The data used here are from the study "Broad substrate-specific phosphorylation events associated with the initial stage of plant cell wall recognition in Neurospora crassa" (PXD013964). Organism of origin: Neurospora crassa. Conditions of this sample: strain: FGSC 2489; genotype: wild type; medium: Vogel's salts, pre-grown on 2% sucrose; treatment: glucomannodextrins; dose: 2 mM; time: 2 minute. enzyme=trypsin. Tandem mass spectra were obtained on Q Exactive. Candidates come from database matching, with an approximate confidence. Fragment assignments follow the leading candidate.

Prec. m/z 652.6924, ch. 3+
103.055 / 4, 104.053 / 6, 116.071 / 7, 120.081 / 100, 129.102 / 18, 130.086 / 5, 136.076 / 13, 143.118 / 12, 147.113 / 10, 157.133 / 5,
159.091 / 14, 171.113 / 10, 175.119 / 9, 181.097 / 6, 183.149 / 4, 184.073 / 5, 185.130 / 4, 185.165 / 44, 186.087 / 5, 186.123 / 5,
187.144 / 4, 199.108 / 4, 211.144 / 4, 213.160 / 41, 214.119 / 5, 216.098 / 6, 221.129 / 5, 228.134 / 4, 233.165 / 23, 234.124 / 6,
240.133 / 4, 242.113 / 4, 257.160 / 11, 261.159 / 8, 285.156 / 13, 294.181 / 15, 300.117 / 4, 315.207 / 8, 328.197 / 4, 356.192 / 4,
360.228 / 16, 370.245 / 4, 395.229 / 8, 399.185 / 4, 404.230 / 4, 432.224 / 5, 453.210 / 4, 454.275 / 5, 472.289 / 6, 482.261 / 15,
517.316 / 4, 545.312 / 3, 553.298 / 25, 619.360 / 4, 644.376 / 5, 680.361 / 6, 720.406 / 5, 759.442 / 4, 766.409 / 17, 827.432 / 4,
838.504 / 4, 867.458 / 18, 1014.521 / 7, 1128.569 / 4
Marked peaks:
120.081	Imm-F
129.102	y_1-H2O+
130.086	y_1-NH3+
143.118	int IG-CO
147.113	y_1+
157.133	int IA-CO
171.113	int IG
185.130	int IA
185.165	a_2+
186.087	int AN
186.123	int NV-CO
213.160	b_2+
214.119	int NV
216.098	int TN
228.134	int IGG
233.165	int LF-CO
261.159	int LF
285.156	int NVA
294.181	y_2+
356.192	int GIAN
360.228	b_3+
395.229	y_3+
482.261	y_4+
553.298	y_5+
644.376	b_7+
766.409	y_7+
867.458	y_8+
1014.521	y_9+
1128.569	y_10+
Proposed peptide: VLFIGGGIANFTNVASTFK (very high)
Modifications: none
Elemental formula: C92H142N22O25
Mass error: +1.9 ppm
Intensity explained: 70%
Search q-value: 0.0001
From protein: ATP citrate synthase (NCU06783, V5IN52)
Protein's organism: Neurospora crassa
Observed mass: 1955.055 Da
Stretches of unproven order: V1-L2, I4-G7, I8-A9, N13-V14